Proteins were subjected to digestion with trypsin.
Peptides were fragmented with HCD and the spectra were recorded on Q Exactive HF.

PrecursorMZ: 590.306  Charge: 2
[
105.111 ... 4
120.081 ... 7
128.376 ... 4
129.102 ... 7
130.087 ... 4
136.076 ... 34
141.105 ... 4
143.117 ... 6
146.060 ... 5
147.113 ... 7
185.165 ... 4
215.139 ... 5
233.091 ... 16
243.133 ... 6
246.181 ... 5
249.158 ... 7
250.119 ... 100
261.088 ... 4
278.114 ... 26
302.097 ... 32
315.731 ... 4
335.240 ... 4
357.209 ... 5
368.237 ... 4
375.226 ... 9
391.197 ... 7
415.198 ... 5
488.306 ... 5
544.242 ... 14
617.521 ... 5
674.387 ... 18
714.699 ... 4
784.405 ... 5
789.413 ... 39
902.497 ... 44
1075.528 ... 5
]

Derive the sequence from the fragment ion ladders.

The precursor at m/z 590.306 with charge 2+ has a neutral mass of 1178.597 Da.

y ladder, read from the C-terminal end, beginning with water plus a proton (19.018):
y1 147.113: +128.095 = K
y2 246.181: +99.068 = V
y3 375.226: +129.045 = E
y4 488.306: +113.080 = L/I
y5 674.387: +186.081 = W
y6 789.413: +115.026 = D
y7 902.497: +113.084 = L/I
Last y ion to MH+: 277.11 = a gap that could be N + Y

Reading from the N-terminal end, the b series starts at a proton (1.007):
b2 278.114: +277.107 = a gap that could be N + Y
b3 391.197: +113.083 = L/I

The steps fix <277.107>LDWLEVK, where a mass stands for residues that they leave open. Any L could be I.

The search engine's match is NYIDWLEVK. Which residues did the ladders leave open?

277.107 Da is NY, whose residues add up to 277.106.
The peptide's calculated mass is 1178.597 Da.

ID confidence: secure, 99%
Assignments: 129.10 = y1-H2O | 130.09 = y1-NH3 | 136.08 = imm. Y | 147.11 = y1 | 215.14 = internal LE-CO | 243.13 = internal LE | 246.18 = y2 | 250.12 = a2 | 261.09 = b2-NH3 | 278.11 = b2 | 357.21 = y3-H2O | 375.23 = y3 | 391.20 = b3 | 415.20 = internal IDW | 488.31 = y4 | 544.24 = internal DWLE | 674.39 = y5 | 789.41 = y6 | 902.50 = y7